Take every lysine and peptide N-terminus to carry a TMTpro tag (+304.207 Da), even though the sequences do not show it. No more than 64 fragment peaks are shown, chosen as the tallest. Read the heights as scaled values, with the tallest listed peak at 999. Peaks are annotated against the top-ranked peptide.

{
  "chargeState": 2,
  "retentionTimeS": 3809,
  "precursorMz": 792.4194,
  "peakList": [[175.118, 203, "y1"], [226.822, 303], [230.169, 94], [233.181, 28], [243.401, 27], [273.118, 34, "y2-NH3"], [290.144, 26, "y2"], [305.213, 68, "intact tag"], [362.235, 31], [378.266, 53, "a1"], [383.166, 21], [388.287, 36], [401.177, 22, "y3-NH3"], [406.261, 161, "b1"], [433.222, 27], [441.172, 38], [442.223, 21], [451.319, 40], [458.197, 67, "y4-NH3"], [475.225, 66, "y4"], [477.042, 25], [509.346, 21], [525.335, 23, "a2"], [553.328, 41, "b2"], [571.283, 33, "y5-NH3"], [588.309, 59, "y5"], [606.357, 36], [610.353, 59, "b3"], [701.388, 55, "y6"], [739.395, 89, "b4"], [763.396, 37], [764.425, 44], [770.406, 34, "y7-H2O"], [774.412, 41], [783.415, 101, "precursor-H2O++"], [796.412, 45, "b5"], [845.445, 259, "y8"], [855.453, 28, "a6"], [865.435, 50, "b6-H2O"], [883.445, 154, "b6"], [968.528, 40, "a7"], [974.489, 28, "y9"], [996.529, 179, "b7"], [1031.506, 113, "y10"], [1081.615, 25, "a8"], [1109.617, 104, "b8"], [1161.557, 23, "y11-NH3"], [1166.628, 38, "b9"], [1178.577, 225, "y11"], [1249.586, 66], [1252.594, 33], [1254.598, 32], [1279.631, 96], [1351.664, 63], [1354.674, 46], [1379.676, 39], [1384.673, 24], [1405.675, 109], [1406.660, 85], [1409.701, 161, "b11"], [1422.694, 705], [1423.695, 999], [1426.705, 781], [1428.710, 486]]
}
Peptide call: TFGEGSLLGQDR (almost certain, 99%)
PTMs: only the fixed ones | Theoretical neutral mass: 1582.8276 Da | Mass error: -2.1 ppm | Intensity explained: 38% | Bond coverage: 11 of 11 | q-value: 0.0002 | Protein: Transcription regulator containing cAMP-binding domain (Bd2591, Q6MK23) | Protein positions: 78-89 | Species: Bdellovibrio bacteriovorus | Neutral mass: 1582.824 Da

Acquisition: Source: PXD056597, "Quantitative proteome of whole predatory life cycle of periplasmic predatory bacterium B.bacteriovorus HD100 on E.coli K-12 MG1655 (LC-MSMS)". The biological material was derived from Bdellovibrio bacteriovorus HD100. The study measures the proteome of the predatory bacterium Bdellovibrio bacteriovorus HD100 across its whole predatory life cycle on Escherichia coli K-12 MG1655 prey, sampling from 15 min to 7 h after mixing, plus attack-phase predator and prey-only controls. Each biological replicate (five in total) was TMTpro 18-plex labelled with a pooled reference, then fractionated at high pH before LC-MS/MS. Recorded for this sample: strain: HD100 and K-12 MG1655; material: cell pellet; genotype: wild type; medium: Ca/HEPES buffer. Proteins were digested with trypsin. Mass spectrometer used: Orbitrap Fusion Lumos.